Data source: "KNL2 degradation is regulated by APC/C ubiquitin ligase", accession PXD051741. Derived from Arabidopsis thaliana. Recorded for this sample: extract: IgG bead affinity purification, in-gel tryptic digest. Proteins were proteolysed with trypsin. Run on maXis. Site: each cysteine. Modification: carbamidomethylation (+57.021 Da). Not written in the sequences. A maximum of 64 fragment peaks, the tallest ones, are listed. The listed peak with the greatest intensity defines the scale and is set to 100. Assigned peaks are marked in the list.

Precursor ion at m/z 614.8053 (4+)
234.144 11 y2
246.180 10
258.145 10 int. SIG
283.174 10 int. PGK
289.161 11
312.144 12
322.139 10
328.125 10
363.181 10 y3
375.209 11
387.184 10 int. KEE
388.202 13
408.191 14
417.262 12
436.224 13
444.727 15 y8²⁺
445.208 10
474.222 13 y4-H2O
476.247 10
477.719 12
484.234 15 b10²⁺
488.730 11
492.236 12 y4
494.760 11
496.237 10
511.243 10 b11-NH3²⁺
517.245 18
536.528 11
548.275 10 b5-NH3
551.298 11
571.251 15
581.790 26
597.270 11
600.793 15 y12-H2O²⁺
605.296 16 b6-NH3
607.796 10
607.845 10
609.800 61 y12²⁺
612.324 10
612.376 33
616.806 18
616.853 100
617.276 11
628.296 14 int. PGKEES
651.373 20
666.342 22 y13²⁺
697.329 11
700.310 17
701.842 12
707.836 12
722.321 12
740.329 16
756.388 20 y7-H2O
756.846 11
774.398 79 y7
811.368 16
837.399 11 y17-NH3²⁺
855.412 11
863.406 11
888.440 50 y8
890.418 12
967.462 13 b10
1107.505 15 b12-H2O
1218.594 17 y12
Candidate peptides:
- NITVHGGSSNASIGSSVNPGKEESK	fairly confident, 90%
Precursor error: -0.7 ppm